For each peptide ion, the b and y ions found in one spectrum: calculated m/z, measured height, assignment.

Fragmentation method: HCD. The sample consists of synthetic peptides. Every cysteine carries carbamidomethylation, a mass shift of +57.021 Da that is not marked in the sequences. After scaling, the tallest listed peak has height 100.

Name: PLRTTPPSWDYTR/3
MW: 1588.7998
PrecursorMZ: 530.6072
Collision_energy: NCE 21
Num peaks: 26
175.119 2 y1
211.144 2 b2
276.167 5 y2
285.174 13 b5 2+
333.700 61 b6 2+
370.672 25 y5 2+
382.227 32 b7 2+
425.743 51 b8 2+
439.230 24 y3
462.714 6 y7 2+
468.293 2 b4
511.241 100 y8 2+
518.782 22 b9 2+
554.257 58 y4
569.341 61 b5
576.296 31 b10 2+
657.828 2 b11 2+
666.393 2 b6
690.339 5 y11 2+
708.351 2 b12 2+
740.336 40 y5
746.881 6 y12 2+
827.368 41 y6
850.478 26 b8
924.421 36 y7
1021.474 2 y8

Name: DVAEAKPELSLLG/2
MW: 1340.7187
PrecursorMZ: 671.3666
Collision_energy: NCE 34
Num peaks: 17
189.123 100 y2
215.103 78 b2
286.140 35 b3
302.207 4 y3
415.182 35 b4
477.251 3 b9 2+
486.219 41 b5
520.767 6 b10 2+
614.314 12 b6
728.419 10 y7
840.410 11 b8
856.514 8 y8
953.494 16 b9
1040.526 60 b10
1056.594 6 y10
1127.631 11 y11
1153.610 37 b11

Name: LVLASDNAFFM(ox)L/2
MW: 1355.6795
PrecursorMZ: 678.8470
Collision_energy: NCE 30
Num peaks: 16
132.102 12 y1
213.160 100 b2
279.137 88 y2
326.244 32 b3
397.281 9 b4
426.206 42 y3
484.313 2 b5
573.274 11 y4
599.340 3 b6
644.311 4 y5
713.383 5 b7
784.420 29 b8
931.488 22 b9
1031.450 2 y9
1078.557 5 b10
1144.534 2 y10

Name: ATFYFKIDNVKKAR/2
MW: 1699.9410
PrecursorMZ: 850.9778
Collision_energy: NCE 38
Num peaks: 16
173.092 21 b2
175.119 53 y1
246.156 18 y2
320.160 34 b3
374.251 17 y3
483.224 9 b4
502.346 21 y4
536.335 13 y9 2+
609.870 9 y10 2+
691.401 7 y11 2+
715.457 100 y6
830.484 71 y7
943.568 84 y8
1071.663 75 y9
1218.732 54 y10
1381.795 19 y11

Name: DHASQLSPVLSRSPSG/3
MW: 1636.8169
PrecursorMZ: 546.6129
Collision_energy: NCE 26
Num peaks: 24
163.071 8 y2
253.093 7 b2
260.124 5 y3
270.114 4 b5 2+
324.130 8 b3
326.656 7 b6 2+
352.190 6 y7 2+
370.172 38 b7 2+
411.162 4 b4
418.698 9 b8 2+
450.251 100 y9 2+
468.233 8 b9 2+
493.767 10 y10 2+
503.257 10 y5
539.221 36 b5
590.289 54 y6
646.341 5 b12 2+
652.305 46 b6
689.857 8 b13 2+
703.373 73 y7
739.337 45 b7
802.442 19 y8
899.495 72 y9
935.458 11 b9

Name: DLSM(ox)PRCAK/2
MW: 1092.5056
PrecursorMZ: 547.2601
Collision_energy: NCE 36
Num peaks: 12
147.113 15 y1
218.150 5 y2
229.118 37 b2
316.150 12 b3
378.181 5 y3
389.689 5 y6 2+
433.205 23 y7 2+
489.747 11 y8 2+
631.334 100 y5
778.370 12 y6
865.402 37 y7
947.407 4 b8

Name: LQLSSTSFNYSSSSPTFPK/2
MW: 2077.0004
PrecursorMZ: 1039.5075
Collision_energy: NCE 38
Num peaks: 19
147.113 9 y1
242.150 100 b2
244.166 55 y2
355.234 11 b3
391.234 17 y3
442.266 2 b4
492.282 3 y4
589.334 40 y5
676.366 9 y6
763.398 6 y7
850.430 7 y8
937.463 11 y9
1100.526 7 y10
1214.569 6 y11
1361.637 3 y12
1448.669 2 y13
1549.717 1 y14
1636.749 1 y15
1836.865 1 y17

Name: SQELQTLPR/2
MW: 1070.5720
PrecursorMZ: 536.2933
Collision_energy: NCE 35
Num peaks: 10
175.119 100 y1
216.098 81 b2
272.172 84 y2
345.140 36 b3
385.256 12 y3
458.225 9 b4
486.303 38 y4
614.362 55 y5
727.446 47 y6
856.489 71 y7

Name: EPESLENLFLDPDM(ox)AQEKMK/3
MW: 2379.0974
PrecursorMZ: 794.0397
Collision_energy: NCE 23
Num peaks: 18
147.113 5 y1
441.215 4 y7 2+
547.254 31 y9 2+
604.768 21 y10 2+
661.310 25 y11 2+
734.844 56 y12 2+
791.386 23 y13 2+
848.408 53 y14 2+
881.422 6 y7
912.431 3 b8
912.929 100 y15 2+
969.471 24 y16 2+
1012.987 22 y17 2+
1059.499 2 b9
1077.508 8 y18 2+
1093.502 11 y9
1208.529 2 y10
1287.610 2 b11